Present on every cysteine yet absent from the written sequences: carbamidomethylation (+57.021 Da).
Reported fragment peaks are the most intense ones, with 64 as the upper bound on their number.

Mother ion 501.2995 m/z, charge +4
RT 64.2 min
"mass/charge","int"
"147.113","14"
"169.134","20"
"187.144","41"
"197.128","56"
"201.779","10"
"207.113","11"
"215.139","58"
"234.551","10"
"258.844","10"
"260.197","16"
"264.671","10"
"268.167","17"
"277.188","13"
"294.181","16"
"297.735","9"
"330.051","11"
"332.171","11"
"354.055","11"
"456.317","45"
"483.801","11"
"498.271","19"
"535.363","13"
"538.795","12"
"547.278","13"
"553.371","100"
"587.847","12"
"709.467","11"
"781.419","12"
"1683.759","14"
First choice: ITAYKPPHSVILEPPVLK
Estimated confidence: probable
Next best: n/a
Mods: none | Molecular formula: C96H156N22O24 | Theoretical neutral mass: 2001.1663 Da | Error: +1.3 ppm | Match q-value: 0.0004 | Source protein: Intercellular adhesion molecule 4 (ICAM4, Q14773) | Protein positions: 128-145 | Observed mass: 2001.169 Da | Stretches of unproven order: I1-T2, A3-S9, V10-E13, P15-V16
Fragment ions:
  147.113 y1
  187.144 a2
  197.128 b2-H2O
  215.139 b2
  260.197 y2
  268.167 b3-H2O
  277.188 y5^2+
  294.181 PPV internal
  332.171 PPH internal
  456.317 y4
  498.271 b9^2+
  538.795 b10-H2O^2+
  553.371 y5

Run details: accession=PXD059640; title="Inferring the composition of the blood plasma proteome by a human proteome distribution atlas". Sample: Homo sapiens. Protease: trypsin. Instrument: Q Exactive (fragmentation by HCD).